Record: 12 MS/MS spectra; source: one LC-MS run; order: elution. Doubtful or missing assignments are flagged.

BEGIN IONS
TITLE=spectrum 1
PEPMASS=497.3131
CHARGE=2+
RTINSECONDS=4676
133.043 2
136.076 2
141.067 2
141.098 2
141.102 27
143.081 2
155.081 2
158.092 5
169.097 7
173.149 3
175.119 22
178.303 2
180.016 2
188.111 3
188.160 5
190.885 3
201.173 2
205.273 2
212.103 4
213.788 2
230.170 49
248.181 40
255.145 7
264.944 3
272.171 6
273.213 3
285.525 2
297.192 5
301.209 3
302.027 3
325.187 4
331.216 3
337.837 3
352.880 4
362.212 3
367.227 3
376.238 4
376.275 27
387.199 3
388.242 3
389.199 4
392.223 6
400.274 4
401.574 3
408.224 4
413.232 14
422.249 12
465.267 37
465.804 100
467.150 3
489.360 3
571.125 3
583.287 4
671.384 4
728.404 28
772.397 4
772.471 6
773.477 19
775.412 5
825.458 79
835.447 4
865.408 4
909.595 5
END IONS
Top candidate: no reliable match

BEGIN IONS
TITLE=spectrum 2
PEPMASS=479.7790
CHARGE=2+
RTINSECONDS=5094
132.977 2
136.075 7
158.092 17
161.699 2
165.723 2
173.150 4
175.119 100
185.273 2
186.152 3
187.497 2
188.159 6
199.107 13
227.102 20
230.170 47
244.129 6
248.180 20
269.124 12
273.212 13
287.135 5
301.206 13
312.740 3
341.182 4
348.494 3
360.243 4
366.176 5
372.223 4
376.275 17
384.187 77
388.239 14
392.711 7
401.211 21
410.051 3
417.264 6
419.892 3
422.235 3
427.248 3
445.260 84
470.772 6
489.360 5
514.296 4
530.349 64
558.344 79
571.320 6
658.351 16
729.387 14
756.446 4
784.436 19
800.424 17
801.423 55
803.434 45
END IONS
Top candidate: [TMT6plex]-SAGLPER (0.20) / [TMT6plex]-ASGLPER (0.20) / other (0.60)
The order of two neighbouring residues is in doubt.
Ions assigned for the first candidate: y1 (175.12); y3 (401.21); y4 (514.30); y5 (571.32); b2 (388.24); b3 (445.26); b4 (558.34); b6 (784.44); y1-NH3 (158.09); y2-NH3 (287.14); y3-NH3 (384.19); b3-H2O (427.25); a2 (360.24); a3 (417.26); a4 (530.35); a6 (756.45); p-H2O++ (470.77); PE-CO internal (199.11); PE internal (227.10); whole tag (230.17)

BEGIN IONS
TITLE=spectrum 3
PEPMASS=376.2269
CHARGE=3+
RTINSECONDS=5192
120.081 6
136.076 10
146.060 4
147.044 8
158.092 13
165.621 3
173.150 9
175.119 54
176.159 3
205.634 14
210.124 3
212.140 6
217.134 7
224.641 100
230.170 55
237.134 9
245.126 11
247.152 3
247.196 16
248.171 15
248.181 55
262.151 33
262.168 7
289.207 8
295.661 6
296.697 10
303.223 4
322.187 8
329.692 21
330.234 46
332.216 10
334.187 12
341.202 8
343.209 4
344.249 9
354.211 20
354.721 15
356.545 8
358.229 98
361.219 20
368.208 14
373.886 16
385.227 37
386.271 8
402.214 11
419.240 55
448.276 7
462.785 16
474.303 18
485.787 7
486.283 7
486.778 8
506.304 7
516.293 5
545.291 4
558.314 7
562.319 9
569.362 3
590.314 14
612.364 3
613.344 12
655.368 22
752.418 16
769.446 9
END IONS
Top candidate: [TMT6plex]-QPPRPFR (0.65) / other (0.35)
Ions assigned: y1 (175.12); y2 (322.19); y3 (419.24); y3++ (210.12); y6 (769.45); y6++ (385.23); b1 (358.23); b4++ (354.72); y1-NH3 (158.09); y3-NH3 (402.21); y4-NH3 (558.31); y5-NH3 (655.37); y6-NH3 (752.42); a1 (330.23); F immonium (120.08); whole tag (230.17)

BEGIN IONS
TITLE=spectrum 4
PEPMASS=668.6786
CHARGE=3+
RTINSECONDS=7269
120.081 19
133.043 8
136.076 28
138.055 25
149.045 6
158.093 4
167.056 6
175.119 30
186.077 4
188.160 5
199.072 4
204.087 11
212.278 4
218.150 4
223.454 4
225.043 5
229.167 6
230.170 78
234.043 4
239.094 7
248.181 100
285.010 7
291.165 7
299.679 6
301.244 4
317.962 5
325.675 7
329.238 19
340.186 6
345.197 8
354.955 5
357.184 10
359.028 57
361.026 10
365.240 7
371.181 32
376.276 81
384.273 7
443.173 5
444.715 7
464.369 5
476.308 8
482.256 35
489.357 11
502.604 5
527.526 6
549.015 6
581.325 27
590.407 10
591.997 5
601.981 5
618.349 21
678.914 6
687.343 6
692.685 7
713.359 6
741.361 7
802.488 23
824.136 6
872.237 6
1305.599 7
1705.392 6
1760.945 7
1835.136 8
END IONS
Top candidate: [TMT6plex]-DHVC[Carbamidomethyl]FAENPDTIK[TMT6plex] (0.95)
Ions assigned: y1 (376.28); y2 (489.36); y3 (590.41); y5 (802.49); b1 (345.20); b2 (482.26); b3 (581.33); b3++ (291.17); b4 (741.36); b4++ (371.18); b5++ (444.72); a4 (713.36); F immonium (120.08); C(cam) immonium (133.04); whole tag (230.17)

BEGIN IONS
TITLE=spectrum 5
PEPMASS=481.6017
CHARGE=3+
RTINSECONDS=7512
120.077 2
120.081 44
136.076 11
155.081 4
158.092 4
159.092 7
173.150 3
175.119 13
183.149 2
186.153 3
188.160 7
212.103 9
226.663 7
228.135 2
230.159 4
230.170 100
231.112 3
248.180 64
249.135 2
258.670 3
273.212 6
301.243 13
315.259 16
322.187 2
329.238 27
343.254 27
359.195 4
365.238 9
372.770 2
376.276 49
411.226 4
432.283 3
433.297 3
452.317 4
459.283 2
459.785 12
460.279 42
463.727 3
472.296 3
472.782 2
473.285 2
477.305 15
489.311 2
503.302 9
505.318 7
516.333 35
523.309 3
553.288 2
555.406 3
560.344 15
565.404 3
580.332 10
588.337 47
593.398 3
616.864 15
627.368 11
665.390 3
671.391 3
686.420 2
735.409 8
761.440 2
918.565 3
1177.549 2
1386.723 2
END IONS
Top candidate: [TMT6plex]-VMQFQGM[Oxidation]K[TMT6plex] (0.90)
Ions assigned: y1 (376.28); y2 (523.31); y3 (580.33); b1 (329.24); b2 (460.28); b3 (588.34); b4 (735.41); y3-CH4SO (516.33); a1 (301.24); a2 (432.28); a3 (560.34); F immonium (120.08); whole tag (230.17)

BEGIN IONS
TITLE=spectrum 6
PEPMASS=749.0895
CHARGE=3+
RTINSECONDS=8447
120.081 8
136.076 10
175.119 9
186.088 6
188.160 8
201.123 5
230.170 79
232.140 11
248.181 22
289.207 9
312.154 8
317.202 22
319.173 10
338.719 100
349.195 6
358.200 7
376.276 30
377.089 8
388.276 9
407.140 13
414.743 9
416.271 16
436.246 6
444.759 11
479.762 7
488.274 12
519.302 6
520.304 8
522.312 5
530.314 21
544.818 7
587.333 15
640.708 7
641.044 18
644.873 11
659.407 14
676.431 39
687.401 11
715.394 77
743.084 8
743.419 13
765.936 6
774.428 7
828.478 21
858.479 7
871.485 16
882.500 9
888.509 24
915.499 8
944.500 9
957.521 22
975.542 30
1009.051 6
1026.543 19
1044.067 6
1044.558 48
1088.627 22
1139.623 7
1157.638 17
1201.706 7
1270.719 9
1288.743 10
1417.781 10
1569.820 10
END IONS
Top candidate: [TMT6plex]-SVNGQIESLISPDGSRK[TMT6plex] (0.99)
Ions assigned: y1 (376.28); y4 (676.43); y4++ (338.72); y6 (888.51); y6++ (444.76); y7 (975.54); y7++ (488.27); y8 (1088.63); y8++ (544.82); y9 (1201.71); y10 (1288.74); y10++ (644.87); y11 (1417.78); y12++ (765.94); y14++ (858.48); y15++ (915.50); b1 (317.20); b2 (416.27); b3 (530.31); b4 (587.33); b5 (715.39); b6 (828.48); b7 (957.52); b8 (1044.56); b9 (1157.64); b10 (1270.72); b13 (1569.82); y4-NH3 (659.41); y5-NH3 (774.43); y6-NH3 (871.49); y6-NH3++ (436.25); y7-NH3++ (479.76); b8-H2O (1026.54); b9-H2O (1139.62); a1 (289.21); a2 (388.28); a5 (687.40); p-H2O+++ (743.08); p-NH3+++ (743.42); GQ internal (186.09); SL internal (201.12); whole tag (230.17)

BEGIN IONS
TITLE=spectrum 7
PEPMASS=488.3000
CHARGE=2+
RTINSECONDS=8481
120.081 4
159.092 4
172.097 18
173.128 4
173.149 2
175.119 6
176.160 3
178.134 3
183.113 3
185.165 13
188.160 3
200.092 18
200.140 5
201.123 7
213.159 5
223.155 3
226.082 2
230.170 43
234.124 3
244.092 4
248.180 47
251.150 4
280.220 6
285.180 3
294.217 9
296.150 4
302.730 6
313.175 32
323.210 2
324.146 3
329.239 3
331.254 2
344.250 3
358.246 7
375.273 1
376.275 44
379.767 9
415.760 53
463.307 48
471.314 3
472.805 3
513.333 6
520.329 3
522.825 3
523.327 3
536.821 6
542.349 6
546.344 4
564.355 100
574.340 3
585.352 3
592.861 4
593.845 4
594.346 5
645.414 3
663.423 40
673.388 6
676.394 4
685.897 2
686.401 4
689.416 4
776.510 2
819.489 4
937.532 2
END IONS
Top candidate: unknown

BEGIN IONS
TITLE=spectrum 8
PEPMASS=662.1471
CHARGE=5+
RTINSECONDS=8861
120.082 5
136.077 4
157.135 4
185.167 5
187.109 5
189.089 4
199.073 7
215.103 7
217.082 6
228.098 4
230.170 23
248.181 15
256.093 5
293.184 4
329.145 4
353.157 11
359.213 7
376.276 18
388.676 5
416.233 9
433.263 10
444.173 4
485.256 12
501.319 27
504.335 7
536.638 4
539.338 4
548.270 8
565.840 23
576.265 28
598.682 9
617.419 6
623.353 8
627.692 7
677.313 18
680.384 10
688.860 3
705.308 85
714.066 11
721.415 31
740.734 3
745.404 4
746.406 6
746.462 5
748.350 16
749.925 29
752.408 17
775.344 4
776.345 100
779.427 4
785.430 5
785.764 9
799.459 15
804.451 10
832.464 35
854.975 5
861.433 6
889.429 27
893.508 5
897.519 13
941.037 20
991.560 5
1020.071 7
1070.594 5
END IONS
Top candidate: [TMT6plex]-EGC[Carbamidomethyl]EAIVDTGTSLM[Oxidation]VGPVDEVRELQK[TMT6plex] (0.99)
Ions assigned: y1 (376.28); y2 (504.34); y3 (617.42); y4 (746.46); y6++ (501.32); y7++ (565.84); y8++ (623.35); y10++ (721.42); y11++ (749.93); y12++ (799.46); b1 (359.21); b2 (416.23); b3 (576.27); b4 (705.31); b5 (776.35); b6 (889.43); a3 (548.27); a4 (677.31); a5 (748.35); a6 (861.43); VD-CO internal (187.11); TS internal (189.09); DT-H2O internal (199.07); VD internal (215.10); DT internal (217.08); whole tag (230.17)

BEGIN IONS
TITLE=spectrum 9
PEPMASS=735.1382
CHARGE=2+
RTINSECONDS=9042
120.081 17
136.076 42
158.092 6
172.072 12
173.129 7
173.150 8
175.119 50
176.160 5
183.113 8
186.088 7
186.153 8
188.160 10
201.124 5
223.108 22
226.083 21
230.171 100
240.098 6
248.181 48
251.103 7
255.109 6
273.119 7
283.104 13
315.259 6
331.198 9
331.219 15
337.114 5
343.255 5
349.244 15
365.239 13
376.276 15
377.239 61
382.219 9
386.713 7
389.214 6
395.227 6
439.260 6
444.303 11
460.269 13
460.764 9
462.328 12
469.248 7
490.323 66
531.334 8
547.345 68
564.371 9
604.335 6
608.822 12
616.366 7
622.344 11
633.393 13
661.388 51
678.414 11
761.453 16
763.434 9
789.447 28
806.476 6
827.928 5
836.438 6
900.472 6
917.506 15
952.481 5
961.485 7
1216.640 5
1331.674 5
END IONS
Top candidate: none found

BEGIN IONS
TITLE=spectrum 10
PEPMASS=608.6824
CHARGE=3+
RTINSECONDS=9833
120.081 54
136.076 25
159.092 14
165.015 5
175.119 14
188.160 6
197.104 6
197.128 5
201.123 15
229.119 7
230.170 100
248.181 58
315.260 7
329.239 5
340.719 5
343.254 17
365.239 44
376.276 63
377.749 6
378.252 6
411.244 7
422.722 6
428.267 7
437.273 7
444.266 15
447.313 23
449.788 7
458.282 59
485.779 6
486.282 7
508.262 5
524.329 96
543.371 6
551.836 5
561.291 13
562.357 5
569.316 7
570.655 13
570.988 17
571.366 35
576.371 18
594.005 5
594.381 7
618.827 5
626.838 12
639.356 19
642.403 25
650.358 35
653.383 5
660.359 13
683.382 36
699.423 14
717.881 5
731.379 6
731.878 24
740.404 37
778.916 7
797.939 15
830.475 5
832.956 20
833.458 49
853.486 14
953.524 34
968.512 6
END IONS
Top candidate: no confident match

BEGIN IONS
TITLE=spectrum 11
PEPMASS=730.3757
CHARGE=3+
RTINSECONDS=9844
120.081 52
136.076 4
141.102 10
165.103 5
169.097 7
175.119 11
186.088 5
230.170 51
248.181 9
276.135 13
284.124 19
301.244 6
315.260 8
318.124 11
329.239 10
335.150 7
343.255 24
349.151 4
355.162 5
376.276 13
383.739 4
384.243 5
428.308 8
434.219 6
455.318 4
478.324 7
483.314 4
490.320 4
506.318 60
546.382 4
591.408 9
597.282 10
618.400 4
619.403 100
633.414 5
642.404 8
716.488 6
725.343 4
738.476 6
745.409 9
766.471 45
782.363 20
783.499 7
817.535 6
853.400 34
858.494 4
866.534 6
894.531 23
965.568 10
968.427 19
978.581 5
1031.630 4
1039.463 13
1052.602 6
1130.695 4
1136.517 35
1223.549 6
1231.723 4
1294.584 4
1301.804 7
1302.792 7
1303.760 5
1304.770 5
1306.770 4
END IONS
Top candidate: no peptide assigned
Part of the spectrum fits: [TMT6plex]-VVVDALSGLK[TMT6plex], charge 2, m/z 729.97; its peaks: y1 (376.28); b2 (428.31); y3 (546.38); y4 (633.41); b4 (642.40); y6 (817.54); y8 (1031.63); y9 (1130.70)

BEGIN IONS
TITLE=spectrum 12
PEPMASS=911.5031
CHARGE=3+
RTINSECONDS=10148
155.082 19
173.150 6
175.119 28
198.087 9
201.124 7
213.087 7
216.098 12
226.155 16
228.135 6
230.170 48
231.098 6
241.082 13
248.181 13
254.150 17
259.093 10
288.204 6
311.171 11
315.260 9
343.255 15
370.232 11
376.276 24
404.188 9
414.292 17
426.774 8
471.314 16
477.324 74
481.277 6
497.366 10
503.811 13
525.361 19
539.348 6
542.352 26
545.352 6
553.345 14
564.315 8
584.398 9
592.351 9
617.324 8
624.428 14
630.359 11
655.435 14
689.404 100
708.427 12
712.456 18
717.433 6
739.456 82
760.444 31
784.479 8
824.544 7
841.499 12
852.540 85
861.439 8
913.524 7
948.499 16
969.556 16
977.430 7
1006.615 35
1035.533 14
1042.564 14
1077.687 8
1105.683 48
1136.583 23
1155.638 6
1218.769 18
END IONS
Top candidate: [TMT6plex]-M[Oxidation]VLVDLPGVINTVTSGMAPDTK[TMT6plex] (0.90)
Ions assigned: y1 (376.28); y2 (477.32); y3 (592.35); y4 (689.40); y5 (760.44); y7 (948.50); y8 (1035.53); y9 (1136.58); b3-CH4SO (525.36); b4-CH4SO (624.43); b5-CH4SO (739.46); b6-CH4SO (852.54); b8-CH4SO (1006.62); b9-CH4SO (1105.68); b10-CH4SO (1218.77); PGV internal (254.15); PGVIN internal (481.28); whole tag (230.17)

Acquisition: Taxonomy: Homo sapiens. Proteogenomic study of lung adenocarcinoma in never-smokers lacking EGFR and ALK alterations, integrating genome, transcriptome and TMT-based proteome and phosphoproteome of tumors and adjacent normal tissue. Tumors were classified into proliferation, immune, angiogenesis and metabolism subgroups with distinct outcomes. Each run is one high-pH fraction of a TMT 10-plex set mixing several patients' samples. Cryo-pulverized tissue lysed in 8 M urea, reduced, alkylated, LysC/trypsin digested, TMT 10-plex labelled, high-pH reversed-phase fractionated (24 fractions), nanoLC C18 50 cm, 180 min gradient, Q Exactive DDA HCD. Proteins were subjected to digestion with trypsin. Fragmentation by HCD; spectra measured on Q Exactive.